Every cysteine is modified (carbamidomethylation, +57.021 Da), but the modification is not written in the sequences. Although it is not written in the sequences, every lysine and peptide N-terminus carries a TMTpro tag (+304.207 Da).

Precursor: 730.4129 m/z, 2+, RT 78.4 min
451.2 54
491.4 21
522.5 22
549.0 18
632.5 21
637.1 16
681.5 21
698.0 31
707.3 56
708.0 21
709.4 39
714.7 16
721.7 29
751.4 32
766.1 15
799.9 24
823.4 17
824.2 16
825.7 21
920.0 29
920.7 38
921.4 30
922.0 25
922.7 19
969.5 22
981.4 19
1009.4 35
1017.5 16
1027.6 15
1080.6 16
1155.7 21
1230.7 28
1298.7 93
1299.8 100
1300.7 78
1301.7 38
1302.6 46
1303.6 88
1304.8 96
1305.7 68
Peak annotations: 451.2 = y1 +K, 751.4 = y4 +GGW, 969.5 = y6 +AF, 491.4 = b2 +GT[Formyl], 709.4 = b4 +AF, 823.4 = b6 +GG, 1009.4 = b7 +W, 1080.6 = y7-H2O, 981.4 = a7, 721.7 = prec-H2O 2+
Candidate sequences:
#1 GT[Formyl]AFGGWK, probability 0.90
Formula: C56[13C]14H104N12[15N]4O17; Calculated monoisotopic mass: 1458.8116 Da; Explained intensity: 20%; Bond coverage: 4 of 7; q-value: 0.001; Protein match: Alcohol dehydrogenase class-3 (Adh5, P28474); Taxon: Mus musculus; Measured neutral mass: 1458.811 Da; Order not shown by the fragments: G1-T2, A3-F4

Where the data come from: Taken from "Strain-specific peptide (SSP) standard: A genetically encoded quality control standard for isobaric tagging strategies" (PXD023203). Source species: Mus musculus. Sample details: material: liver; mixed channels: liver from 8 mouse strains (129S1/SvImJ, A/J, C57BL/6J, CAST/EiJ, NOD/ShiLtJ, NZO/HlLtJ, PWK/PhJ, WSB/EiJ). Proteins were digested with trypsin. Spectra were recorded on Orbitrap Eclipse using CID fragmentation. Fragment masses are of low resolution, good to about 0.5 m/z.